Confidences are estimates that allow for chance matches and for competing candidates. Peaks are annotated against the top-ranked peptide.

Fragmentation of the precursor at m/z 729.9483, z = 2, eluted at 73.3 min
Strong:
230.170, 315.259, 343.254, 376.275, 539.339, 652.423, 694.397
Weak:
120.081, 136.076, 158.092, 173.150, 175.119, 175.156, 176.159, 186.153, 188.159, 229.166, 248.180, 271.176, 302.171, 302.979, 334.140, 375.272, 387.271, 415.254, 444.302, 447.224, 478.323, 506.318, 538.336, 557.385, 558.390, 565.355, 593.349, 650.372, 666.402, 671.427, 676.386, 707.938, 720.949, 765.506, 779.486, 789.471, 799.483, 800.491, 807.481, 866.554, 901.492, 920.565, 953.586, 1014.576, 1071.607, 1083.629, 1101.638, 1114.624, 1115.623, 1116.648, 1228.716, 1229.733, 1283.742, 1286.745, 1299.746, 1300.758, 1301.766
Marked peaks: 136.076 [immonium Y], 230.170 [intact tag], 302.171 [int(STI)], 315.259 [a1], 343.254 [b1], 376.275 [y1], 415.254 [int(STIL)], 478.323 [a2], 506.318 [b2], 539.339 [y2], 565.355 [a3], 593.349 [b3], 652.423 [y3], 666.402 [a4], 676.386 [b4-H2O], 694.397 [b4], 720.949 [parent-H2O++], 765.506 [y4], 779.486 [a5], 789.471 [b5-H2O], 807.481 [b5], 866.554 [y5], 920.565 [b6], 953.586 [y6], 1083.629 [b7], 1116.648 [y7]
Shortlist:
1. (tmt)-LYSTILYK(tmt) (99%)
Formula: C65[13C]8H117N11[15N]2O17; Monoisotopic mass: 1457.8899 Da; Error: -5.4 ppm; Share of listed intensity explained: 73%; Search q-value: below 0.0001; Source protein: Nebulin (NEB, F6U1P4); Position in protein: 5664-5671; Taxon: Equus caballus; Observed mass: 1457.882 Da; Residues whose order the peaks leave open: none
Another precursor seems to contribute: (tmt)-ITLNQVGDVLR (2+, m/z 728.93): 175.119 [y1], 387.271 [y3], 444.302 [b2], 557.385 [b3], 671.427 [b4], 799.483 [b5], 1114.624 [y10]

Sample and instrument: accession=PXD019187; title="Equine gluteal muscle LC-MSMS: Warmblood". Organism of origin: Equus caballus. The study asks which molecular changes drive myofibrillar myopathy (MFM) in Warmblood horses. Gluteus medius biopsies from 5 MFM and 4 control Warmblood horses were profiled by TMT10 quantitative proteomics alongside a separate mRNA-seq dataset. Peptides were generated by digestion with trypsin. Instrument = Q Exactive HF.